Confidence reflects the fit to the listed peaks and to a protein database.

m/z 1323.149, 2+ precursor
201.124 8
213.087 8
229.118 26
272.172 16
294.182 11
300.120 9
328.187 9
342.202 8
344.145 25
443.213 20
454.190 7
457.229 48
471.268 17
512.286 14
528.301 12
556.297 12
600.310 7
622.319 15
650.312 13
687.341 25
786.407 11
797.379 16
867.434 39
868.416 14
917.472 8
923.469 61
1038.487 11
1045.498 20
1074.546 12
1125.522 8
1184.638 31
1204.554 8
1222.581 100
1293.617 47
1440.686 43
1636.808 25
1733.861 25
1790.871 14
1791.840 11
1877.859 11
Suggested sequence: LDLDVPDSGPPVFAPSN(+0.98)HVSEAQPR [firm, 99%]
Monoisotopic mass: 2644.2769 Da
Explained intensity: 83%
Source protein: Pleckstrin homology domain-containing family O member 2 (PLEKHO2, Q8TD55)
Residues: 173-197
Stretches of unproven order: L1-D2, P6-S8, P11-V12, A22-Q23, P24-R25
Peak identities: a2 201.124 | internal PD 213.087 | b2 229.118 | y2 272.172 | internal PPV 294.182 | internal PDS 300.120 | internal LDV 328.187 | b3 342.202 | internal DLD 344.145 | internal DLDV 443.213 | internal PDSGP 454.190 | b4 457.229 | y4 471.268 | internal PPVFA 512.286 | a5 528.301 | b5 556.297 | y5 600.310 | y6 687.341 | y7 786.407 | y16^2 867.434 | y8 923.469 | y9 1038.487 | y20^2 1045.498 | y10 1125.522 | y11 1222.581 | y12 1293.617 | y13 1440.686 | y15 1636.808 | y16 1733.861 | y17 1790.871

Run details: Species of origin: Homo sapiens. Recorded for this sample: clinical group: histologically normal; time: adult; material: retina; extract: basic reversed-phase peptide fractionation; method: basic reversed-phase fractionation, LTQ Orbitrap Elite; fraction: 07. Proteins were subjected to digestion with trypsin. MS2 fragmentation method: HCD.